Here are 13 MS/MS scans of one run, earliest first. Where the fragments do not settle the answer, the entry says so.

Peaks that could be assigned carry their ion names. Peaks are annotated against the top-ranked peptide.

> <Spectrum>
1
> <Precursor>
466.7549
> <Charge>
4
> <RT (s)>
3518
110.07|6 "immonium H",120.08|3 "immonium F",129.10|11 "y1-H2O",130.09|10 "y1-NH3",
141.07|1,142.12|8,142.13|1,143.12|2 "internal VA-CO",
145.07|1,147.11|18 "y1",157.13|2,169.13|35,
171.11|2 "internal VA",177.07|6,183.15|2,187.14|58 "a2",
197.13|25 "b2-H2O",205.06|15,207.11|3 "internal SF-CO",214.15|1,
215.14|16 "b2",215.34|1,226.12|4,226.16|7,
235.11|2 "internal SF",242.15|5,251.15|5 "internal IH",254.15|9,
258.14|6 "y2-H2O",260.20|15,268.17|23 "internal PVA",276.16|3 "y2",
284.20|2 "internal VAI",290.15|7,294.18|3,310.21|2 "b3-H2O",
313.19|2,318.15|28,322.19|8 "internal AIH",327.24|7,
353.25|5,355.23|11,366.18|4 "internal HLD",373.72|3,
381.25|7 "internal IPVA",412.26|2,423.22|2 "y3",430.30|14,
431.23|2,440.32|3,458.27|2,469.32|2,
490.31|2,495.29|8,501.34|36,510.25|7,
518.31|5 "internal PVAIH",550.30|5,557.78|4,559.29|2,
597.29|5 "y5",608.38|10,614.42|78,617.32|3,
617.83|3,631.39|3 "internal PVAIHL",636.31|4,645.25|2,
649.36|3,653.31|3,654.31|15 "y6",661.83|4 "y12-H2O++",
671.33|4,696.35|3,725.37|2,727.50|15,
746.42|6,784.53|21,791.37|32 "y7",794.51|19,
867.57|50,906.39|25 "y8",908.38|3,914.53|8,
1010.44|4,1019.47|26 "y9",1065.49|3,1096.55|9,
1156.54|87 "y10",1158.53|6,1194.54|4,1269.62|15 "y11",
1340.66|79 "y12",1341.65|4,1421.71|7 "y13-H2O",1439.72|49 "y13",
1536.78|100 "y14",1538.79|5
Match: ITIPVAIHLDHGSSFEK, probability 0.99
Explained intensity: 55%

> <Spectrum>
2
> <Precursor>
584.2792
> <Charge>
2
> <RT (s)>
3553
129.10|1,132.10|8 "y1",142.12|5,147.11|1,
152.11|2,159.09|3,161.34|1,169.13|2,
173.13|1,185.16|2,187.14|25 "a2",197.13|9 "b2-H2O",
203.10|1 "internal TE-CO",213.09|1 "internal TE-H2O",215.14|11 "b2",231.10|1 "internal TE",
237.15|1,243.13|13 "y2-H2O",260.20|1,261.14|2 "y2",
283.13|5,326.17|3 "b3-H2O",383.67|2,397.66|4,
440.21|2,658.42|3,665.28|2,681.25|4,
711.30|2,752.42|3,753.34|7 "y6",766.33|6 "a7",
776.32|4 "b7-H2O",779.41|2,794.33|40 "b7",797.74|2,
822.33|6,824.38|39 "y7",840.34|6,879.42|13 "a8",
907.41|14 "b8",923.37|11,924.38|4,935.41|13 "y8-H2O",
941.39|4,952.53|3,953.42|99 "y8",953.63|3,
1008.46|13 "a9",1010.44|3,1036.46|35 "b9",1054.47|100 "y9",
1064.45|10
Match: ITEANNEIEL with a sodium ion in place of a proton (+21.982 Da); the site is not settled, probability 0.90

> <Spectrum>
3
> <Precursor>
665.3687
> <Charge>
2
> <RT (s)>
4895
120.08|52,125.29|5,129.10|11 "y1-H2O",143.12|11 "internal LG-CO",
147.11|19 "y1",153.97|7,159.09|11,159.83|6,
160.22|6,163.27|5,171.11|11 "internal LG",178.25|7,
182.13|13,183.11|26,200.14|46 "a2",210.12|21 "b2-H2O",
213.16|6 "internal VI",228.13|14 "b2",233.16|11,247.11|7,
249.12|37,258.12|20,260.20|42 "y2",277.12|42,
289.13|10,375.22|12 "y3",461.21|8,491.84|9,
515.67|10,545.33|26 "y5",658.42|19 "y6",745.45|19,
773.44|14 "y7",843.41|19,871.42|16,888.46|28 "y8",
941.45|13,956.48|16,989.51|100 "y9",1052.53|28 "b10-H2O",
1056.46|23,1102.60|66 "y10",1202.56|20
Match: QVITDDLGLDLK, probability 0.99
Explained intensity: 53%

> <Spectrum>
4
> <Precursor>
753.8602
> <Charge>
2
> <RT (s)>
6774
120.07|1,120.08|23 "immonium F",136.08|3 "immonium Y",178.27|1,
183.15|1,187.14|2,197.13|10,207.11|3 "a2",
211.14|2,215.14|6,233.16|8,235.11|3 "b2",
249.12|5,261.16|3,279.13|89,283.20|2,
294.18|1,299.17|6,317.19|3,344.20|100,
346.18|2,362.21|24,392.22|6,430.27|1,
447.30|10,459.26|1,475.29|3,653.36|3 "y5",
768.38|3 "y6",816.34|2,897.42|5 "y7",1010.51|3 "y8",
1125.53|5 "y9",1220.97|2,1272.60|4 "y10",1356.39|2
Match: YAFDLEDYITTR, probability 0.95
Explained intensity: 16%

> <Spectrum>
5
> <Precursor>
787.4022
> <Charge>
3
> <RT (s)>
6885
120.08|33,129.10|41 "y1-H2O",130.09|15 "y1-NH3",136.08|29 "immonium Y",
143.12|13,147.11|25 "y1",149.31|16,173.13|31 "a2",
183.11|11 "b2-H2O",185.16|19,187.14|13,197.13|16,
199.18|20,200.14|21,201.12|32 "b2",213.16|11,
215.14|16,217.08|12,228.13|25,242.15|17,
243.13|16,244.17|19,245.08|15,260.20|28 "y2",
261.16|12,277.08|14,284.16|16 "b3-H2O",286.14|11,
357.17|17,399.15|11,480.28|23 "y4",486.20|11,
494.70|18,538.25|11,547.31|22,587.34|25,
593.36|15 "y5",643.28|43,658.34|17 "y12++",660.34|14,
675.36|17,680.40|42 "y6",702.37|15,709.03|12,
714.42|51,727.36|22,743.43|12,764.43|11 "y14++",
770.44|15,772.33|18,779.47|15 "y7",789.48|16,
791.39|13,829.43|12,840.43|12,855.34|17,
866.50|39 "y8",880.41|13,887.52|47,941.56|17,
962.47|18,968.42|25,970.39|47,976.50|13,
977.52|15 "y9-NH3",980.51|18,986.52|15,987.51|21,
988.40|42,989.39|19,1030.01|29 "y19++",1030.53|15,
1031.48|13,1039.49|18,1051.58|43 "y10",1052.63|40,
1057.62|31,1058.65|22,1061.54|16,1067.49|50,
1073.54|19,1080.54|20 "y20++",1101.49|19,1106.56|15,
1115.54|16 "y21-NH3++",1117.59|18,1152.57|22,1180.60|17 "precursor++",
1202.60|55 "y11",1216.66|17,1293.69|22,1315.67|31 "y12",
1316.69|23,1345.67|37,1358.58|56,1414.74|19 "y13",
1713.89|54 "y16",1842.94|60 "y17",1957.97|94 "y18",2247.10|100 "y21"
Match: LSTTDEGELVIEGQSVSLGYLK with a sodium ion in place of a proton (+21.982 Da); the site is not settled, probability 0.90

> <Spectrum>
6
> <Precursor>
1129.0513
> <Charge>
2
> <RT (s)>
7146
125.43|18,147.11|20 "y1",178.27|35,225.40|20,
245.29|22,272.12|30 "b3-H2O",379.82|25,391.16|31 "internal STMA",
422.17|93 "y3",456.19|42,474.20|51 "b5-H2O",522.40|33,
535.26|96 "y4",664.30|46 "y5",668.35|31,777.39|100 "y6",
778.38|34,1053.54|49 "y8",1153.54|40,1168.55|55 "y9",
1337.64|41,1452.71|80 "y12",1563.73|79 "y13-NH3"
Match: TSTMALAQGNIDYILEIC[Carbamidomethyl]DK via the M+1 peak, probability 0.90
Explained intensity: 68%

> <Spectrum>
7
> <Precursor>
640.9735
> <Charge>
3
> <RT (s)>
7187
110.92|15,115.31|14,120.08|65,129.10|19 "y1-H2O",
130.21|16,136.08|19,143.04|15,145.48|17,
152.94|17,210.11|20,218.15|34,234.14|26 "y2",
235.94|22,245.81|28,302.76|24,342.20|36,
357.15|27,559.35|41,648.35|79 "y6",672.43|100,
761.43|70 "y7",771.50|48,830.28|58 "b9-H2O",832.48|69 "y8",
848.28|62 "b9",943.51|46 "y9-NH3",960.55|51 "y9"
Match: ADGSDESDAIQAISDVLSK, probability 0.90
Explained intensity: 46%

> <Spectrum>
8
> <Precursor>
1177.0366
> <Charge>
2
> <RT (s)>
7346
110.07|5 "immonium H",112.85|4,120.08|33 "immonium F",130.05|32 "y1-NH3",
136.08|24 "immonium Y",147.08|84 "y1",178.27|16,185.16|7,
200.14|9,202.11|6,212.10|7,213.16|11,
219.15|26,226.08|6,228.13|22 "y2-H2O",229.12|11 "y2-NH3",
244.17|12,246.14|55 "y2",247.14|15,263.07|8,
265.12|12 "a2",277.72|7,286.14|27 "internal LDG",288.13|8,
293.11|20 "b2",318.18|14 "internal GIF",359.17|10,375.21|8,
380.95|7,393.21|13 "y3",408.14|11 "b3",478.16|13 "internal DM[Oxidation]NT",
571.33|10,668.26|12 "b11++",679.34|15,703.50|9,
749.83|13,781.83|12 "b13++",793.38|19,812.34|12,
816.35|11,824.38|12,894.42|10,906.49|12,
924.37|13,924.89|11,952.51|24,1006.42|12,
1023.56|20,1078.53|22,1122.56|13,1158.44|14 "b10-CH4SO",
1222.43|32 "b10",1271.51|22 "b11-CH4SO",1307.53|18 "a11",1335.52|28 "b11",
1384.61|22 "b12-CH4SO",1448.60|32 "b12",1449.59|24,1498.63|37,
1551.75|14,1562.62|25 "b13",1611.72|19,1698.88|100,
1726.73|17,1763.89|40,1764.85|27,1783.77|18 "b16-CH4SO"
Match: YEDM[Oxidation]NTGEEHLLNLDGIFVQ, probability 0.90
Explained intensity: 47%

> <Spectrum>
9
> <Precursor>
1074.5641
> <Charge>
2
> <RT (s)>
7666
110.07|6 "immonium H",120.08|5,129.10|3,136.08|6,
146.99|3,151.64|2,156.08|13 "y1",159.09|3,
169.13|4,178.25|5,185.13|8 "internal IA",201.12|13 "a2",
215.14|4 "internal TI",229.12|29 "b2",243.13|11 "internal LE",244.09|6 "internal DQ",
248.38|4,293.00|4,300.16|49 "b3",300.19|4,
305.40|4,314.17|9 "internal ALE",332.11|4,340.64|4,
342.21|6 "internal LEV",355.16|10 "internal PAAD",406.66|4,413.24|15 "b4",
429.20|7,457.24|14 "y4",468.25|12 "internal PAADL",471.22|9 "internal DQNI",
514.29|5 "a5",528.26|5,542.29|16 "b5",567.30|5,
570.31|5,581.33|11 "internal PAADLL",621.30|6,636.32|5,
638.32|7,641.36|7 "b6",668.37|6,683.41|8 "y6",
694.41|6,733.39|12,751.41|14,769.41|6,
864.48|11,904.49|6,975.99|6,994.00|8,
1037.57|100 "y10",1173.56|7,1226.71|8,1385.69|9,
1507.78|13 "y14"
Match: DIALEVDQNIPAADLLSTIH, probability 0.90
Explained intensity: 65%

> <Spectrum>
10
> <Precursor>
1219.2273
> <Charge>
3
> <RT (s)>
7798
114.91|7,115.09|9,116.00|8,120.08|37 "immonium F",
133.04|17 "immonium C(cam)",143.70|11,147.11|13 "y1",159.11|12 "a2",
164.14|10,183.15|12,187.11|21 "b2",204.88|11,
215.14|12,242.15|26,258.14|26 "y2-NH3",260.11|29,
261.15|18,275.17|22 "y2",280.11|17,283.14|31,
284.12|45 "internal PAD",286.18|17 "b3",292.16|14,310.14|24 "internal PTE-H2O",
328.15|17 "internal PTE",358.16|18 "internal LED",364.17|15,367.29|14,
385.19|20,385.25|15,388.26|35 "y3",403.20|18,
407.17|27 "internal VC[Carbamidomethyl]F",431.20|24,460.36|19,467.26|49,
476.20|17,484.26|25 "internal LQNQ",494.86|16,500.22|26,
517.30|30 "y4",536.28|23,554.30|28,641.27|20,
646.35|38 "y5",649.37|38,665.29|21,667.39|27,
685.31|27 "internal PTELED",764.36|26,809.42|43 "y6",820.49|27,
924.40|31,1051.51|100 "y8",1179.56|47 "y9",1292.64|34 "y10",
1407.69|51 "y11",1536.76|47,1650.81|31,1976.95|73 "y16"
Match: SVVC[Carbamidomethyl]FYPADFSFVC[Carbamidomethyl]PTELEDLQNQYEELQK, probability 0.90
Explained intensity: 51%

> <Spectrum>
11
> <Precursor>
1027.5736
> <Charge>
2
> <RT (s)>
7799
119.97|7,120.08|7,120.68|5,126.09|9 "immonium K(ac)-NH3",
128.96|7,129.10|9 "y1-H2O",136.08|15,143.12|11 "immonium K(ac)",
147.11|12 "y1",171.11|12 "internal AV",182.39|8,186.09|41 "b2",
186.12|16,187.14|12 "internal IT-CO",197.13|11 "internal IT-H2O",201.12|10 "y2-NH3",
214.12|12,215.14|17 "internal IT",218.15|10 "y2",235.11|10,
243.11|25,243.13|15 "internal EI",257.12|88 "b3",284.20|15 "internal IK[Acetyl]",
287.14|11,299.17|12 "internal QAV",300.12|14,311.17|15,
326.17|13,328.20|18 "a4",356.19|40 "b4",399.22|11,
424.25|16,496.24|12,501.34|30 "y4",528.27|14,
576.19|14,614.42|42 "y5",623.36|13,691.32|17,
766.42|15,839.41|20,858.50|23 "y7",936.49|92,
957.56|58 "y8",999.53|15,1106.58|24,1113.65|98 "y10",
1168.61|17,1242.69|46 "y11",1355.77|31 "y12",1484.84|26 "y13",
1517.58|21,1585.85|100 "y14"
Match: GQAVITEIEGVVEDIK[Acetyl]LAK, probability 0.90
Explained intensity: 63%

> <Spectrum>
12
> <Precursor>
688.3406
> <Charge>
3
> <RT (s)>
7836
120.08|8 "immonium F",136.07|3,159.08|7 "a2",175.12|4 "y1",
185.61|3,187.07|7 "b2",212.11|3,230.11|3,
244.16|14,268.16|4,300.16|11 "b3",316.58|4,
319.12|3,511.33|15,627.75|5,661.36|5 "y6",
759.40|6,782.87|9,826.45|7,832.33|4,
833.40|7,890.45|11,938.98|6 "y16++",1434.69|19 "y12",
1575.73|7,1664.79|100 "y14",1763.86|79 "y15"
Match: DALVTEFQSFLENTATVR plus a sodium ion in place of a proton (+21.982 Da), site not determined, probability 0.40

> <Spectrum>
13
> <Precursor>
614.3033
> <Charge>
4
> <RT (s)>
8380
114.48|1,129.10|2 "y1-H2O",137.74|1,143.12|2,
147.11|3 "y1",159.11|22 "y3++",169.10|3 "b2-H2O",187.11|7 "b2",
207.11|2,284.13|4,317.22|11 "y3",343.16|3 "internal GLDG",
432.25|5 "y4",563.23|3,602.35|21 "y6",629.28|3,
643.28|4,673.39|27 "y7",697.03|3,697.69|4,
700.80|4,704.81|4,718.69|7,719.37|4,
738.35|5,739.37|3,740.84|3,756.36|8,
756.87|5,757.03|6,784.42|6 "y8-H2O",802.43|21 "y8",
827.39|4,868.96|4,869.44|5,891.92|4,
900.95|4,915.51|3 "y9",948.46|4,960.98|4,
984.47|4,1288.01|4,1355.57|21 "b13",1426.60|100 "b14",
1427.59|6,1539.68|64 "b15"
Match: SVDPAANPYM[Oxidation]ALAAILEAGLDGIK and a calcium ion in place of two protons (+37.947 Da), position not fixed by the fragments, probability 0.40

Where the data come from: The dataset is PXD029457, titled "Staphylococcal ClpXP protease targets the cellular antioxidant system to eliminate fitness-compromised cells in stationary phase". The biological source of the sample is Staphylococcus aureus. The study asks how Staphylococcus aureus maintains population fitness in stationary phase after growth with excess glucose, proposing that acetate-induced protein damage triggers ClpXP-dependent cell death by degrading antioxidant capacity. Proteomes of a clpP mutant and wild type were compared in stationary phase, with three biological replicates per group. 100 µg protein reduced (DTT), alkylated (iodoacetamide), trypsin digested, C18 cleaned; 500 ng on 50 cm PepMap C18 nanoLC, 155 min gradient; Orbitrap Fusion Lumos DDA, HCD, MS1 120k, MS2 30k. The peptides result from digestion with trypsin. Run on Orbitrap Fusion Lumos.